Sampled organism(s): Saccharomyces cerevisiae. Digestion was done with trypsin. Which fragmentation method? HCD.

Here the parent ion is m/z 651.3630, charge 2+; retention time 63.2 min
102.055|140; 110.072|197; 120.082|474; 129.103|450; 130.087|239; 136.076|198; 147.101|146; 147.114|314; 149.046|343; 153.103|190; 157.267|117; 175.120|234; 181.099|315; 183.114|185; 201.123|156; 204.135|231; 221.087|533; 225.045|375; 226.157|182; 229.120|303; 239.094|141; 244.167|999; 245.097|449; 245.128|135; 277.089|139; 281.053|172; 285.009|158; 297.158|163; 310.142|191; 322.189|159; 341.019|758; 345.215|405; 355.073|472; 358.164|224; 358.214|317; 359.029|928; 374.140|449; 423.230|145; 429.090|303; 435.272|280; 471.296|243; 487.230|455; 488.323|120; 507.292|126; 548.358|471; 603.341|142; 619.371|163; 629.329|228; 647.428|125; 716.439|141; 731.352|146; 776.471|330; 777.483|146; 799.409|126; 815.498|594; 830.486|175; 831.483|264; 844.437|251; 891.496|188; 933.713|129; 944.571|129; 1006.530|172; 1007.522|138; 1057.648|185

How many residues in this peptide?
Residues: 11.

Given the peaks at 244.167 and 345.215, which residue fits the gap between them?
The observed gap, 101.048, agrees with the residue mass of threonine (T), 101.048.

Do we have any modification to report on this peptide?
Yes. Reportable: oxidation on M2.

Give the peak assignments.
y1 +K at 147.114 | y2 +P at 244.167 | y3 +T at 345.215 | y7 at 815.498 | y9 +EL at 1057.648 | b2 +PM[Oxidation] at 245.097 | b3 +E at 374.140 | b4 +L at 487.230 | b6 +PF at 731.352 | b7 +I at 844.437 | y1-H2O at 129.103 | y1-NH3 at 130.087 | y2-H2O at 226.157 | b2-CH4SO at 181.099 | b3-CH4SO at 310.142 | b4-CH4SO at 423.230 | prec-CH4SO(2+) at 619.371 | int LPF at 358.214 | E immonium at 102.055 | F immonium at 120.082

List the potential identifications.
{"PM[Oxidation]ELPFIITPK": "98%"}

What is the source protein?
Carnitine O-acetyltransferase, mitochondrial (CAT2, P32796), residues 420 to 430.